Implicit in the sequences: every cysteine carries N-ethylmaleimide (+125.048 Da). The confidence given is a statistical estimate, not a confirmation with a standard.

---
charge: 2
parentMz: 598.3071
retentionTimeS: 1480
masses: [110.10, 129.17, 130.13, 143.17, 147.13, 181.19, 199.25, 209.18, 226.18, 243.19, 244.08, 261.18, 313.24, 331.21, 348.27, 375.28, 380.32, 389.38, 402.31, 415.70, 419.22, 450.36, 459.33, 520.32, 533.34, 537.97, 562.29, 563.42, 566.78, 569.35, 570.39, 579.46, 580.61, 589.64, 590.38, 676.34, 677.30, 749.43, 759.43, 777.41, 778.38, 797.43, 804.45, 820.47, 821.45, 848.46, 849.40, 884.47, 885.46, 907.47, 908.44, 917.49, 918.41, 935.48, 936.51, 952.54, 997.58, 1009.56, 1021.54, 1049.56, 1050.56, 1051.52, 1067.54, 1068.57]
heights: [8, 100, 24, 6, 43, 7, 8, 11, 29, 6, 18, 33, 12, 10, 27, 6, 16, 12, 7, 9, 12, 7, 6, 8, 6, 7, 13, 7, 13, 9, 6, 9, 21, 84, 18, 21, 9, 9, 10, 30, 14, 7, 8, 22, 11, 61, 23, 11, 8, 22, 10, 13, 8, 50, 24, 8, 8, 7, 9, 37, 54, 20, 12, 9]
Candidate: [Acetyl]-RLSYNTASNK
Confidence in the match: fairly confident
Molecular formula: C50H82N16O18
Precursor error: +0.3 ppm
Precursor neutral mass: 1194.600 Da
Annotation:
- y1-H2O, 129.17
- y1, 147.13
- b1, 199.25
- y2-H2O, 243.19
- y2-NH3, 244.08
- y2, 261.18
- y3-NH3, 331.21
- y3, 348.27
- b6^2, 389.38
- y4-NH3, 402.31
- y4, 419.22
- y5, 520.32
- b4, 562.29
- prec-H2O^2, 589.64
- b5, 676.34
- b5 M+1, 677.30
- a6, 749.43
- b6-H2O, 759.43
- b6, 777.41
- b6 M+1, 778.38
- y7, 797.43
- a7, 820.47
- b7, 848.46
- b7 M+1, 849.40
- y8, 884.47
- y8 M+1, 885.46
- a8, 907.47
- b8-H2O, 917.49
- b8, 935.48
- b8 M+1, 936.51
- y9, 997.58
- a9, 1021.54
- b9, 1049.56

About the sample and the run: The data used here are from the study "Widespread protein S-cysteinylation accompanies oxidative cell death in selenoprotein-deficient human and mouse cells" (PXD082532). The study covers Homo sapiens and Mus musculus. Experimental condition: extract: in-gel tryptic digest. Peptides were generated by digestion with trypsin. Peptides were fragmented with HCD and the spectra were recorded on Orbitrap Fusion Lumos. Fragments were measured at unit resolution, so match them within 0.5 m/z.